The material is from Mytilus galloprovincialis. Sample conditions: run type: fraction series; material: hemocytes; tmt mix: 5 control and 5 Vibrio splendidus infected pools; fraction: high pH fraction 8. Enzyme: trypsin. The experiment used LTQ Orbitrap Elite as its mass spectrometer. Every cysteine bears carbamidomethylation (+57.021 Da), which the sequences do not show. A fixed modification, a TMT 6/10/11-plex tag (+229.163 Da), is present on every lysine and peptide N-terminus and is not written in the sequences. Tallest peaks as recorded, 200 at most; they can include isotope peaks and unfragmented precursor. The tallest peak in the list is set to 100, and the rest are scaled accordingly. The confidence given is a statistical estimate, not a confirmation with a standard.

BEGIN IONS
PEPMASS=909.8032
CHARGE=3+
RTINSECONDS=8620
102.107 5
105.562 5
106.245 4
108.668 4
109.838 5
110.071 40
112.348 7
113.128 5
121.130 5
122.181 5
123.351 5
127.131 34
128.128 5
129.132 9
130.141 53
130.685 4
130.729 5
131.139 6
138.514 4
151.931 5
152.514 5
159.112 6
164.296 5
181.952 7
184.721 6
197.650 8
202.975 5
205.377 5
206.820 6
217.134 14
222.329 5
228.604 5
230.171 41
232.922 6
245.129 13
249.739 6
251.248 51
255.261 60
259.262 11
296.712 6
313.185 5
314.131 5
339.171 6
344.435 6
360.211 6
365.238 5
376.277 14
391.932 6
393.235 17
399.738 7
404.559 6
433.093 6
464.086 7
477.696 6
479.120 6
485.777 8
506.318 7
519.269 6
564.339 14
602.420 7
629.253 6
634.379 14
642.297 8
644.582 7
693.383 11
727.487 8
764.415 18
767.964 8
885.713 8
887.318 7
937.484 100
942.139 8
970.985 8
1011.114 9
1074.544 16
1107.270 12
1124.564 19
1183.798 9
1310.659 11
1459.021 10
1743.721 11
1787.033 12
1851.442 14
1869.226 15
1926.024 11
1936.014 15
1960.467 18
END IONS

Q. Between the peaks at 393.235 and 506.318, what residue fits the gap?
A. The peaks are 113.083 apart, matching leucine or isoleucine (L/I) with residue mass 113.084.

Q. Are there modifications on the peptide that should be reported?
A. None to report.

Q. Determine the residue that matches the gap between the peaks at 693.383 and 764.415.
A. The distance between the peaks is 71.032, which fits the residue mass of alanine (A), 71.037.

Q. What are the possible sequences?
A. YLQSTDHPFVSVSCLAEGMK
Match confidence: confident

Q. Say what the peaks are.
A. 110.071 -> immonium H | 127.131 -> reporter ion | 128.128 -> reporter ion | 129.132 -> reporter ion | 130.141 -> reporter ion | 131.139 -> reporter ion | 230.171 -> tag ion | 365.238 -> a1 | 376.277 -> y1 | 393.235 -> b1 | 506.318 -> b2 | 519.269 -> y7 2+ | 564.339 -> y3 | 634.379 -> b3 | 693.383 -> y4 | 764.415 -> y5 | 937.484 -> b6 | 1074.544 -> b7 | 1124.564 -> y8 | 1310.659 -> y10

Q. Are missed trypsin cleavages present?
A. Missed cleavages: none.

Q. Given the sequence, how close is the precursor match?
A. Against the calculated m/z of 909.8011, the error is +2.4 ppm.

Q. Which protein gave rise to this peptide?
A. Actin-modulator (MGAL_10B002664, A0A8B6D0L8), residues 338 to 357.